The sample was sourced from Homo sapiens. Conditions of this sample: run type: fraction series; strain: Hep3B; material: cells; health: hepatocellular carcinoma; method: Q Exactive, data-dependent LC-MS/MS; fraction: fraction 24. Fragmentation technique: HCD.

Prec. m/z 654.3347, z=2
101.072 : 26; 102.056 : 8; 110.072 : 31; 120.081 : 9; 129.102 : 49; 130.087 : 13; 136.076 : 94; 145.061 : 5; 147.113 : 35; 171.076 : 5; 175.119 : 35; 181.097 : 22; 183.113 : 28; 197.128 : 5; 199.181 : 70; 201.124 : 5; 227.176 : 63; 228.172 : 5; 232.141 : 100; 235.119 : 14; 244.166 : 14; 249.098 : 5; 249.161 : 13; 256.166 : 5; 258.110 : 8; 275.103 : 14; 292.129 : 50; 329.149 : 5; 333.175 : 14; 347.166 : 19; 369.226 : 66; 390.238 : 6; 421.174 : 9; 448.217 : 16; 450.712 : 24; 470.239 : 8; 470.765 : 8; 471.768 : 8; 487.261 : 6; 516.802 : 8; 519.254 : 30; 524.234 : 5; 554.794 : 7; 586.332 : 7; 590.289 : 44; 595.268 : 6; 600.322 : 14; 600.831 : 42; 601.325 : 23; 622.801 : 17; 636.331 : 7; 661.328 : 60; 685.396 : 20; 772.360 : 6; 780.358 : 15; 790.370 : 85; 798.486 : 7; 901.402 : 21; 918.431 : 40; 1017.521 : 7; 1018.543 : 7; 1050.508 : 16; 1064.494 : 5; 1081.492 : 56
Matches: {"ILYQEAAATN(+0.98)GR": "99%"}
Chemical formula: C56H90N16O20
Calculated mass: 1306.6517 Da
Share of listed intensity explained: 59%
Neutral mass: 1306.655 Da
Assigned peaks: 101.072 = imm(Q), 102.056 = imm(E), 136.076 = imm(Y), 175.119 = y(1), 199.181 = a(2), 227.176 = b(2), 232.141 = y(2), 258.110 = int. QE, 292.129 = int. YQ, 347.166 = y(3), 390.238 = b(3), 421.174 = int. YQE, 448.217 = y(4), 450.712 = y(9)-H2O++, 519.254 = y(5), 590.289 = y(6), 661.328 = y(7), 772.360 = y(8)-H2O, 790.370 = y(8), 901.402 = y(9)-NH3, 918.431 = y(9), 1081.492 = y(10)